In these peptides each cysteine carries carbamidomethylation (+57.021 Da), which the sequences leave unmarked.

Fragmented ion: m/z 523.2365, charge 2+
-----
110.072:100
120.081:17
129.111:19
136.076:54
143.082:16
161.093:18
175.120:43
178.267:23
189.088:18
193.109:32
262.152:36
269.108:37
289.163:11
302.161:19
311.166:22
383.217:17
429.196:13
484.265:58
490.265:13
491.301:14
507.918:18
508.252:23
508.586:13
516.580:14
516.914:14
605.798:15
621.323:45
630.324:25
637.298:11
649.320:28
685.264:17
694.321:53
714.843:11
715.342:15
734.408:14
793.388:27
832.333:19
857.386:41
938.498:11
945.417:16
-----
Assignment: STYGM[+15.9949]LDSR 0.99
PTMs: oxidation on M5 | Chemical formula: C42H68N12O17S | Calculated monoisotopic mass: 1044.4546 Da | Mass error: +3.7 ppm | Intensity explained: 35% | Protein: Acyl-CoA dehydrogenase protein (aidB, Q2K9P4) | Location: 529-537 | Observed mass: 1044.458 Da
Identified fragments:
136.076	imm(Y)
694.321	y6
175.120	y1
857.386	y7
262.152	y2
793.388	y7-CH4SO
630.324	y6-CH4SO
161.093	a2
189.088	b2
429.196	y7^2
490.265	y4
637.298	y5
Looks chimeric with: HMTEEGFLHTAHR, charge 3, m/z 522.58; its peaks: b2 269.108, y3 383.217, y4 484.265, y5 621.323, b6 685.264, y6 734.408, b7 832.333, y8 938.498, b8 945.417

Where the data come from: Sampled organism(s): Rhizobium etli CFN 42. Sample conditions: strain: CFN42; material: bacteroids from root nodules; setting: symbiosis with Phaseolus vulgaris; time: 18 days post-inoculation. Peptides were produced with trypsin as the protease. The spectra come from LTQ, and fragmentation was by HCD.